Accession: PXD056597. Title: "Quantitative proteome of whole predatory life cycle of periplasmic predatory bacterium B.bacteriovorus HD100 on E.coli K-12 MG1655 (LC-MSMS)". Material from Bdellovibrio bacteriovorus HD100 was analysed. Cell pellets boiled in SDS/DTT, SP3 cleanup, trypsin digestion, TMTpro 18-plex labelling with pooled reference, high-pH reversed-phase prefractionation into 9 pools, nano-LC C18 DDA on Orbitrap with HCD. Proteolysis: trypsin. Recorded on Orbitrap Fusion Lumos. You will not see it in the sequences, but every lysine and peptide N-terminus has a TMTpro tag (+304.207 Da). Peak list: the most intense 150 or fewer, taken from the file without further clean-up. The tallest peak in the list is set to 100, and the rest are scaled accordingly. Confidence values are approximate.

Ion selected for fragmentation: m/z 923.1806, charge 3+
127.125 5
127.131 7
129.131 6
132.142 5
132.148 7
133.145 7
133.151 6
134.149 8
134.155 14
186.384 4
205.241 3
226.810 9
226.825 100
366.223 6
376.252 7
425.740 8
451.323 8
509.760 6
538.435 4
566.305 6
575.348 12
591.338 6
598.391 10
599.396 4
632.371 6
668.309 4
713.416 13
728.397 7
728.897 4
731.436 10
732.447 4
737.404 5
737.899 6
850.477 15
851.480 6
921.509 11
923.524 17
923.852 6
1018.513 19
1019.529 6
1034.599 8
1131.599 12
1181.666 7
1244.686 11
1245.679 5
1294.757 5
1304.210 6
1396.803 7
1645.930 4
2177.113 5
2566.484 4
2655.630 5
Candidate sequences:
  AAQGVGDDLLQTLFLAHDFK, firm, 99%
PTMs: only the fixed ones
Molecular formula: C114[13C]14H201N27[15N]4O36
Mass error: -0.1 ppm
Matched intensity: 52%
Cleavages seen: 15 of 19
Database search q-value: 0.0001
Protein match: Coenzyme A biosynthesis bifunctional protein CoaBC (dfp, Q6MHI1)
Location: 86-105
Organism: Bdellovibrio bacteriovorus
Precursor neutral mass: 2766.520 Da
Order taken from the database: A2-Q3, G6-D8, Q11-T12
What each peak is:
451.323  y1+ +K
598.391  y2+ +F
713.416  y3+ +D
850.477  y4+ +H
425.740  y4++
921.509  y5+ +A
1034.599  y6+ +L
1181.666  y7+ +F
591.338  y7++
1294.757  y8+ +L
376.252  b1+ +A
575.348  b3+ +AQ
632.371  b4+ +G
731.436  b5+ +V
1018.513  b8+ +GDD
1131.599  b9+ +L
1244.686  b10+ +L
127.125  tag reporter
127.131  tag reporter
129.131  tag reporter
132.142  tag reporter
132.148  tag reporter
133.145  tag reporter
133.151  tag reporter
134.149  tag reporter
134.155  tag reporter
599.396  y2+ 13C
851.480  y4+ 13C
1245.679  b10+ 13C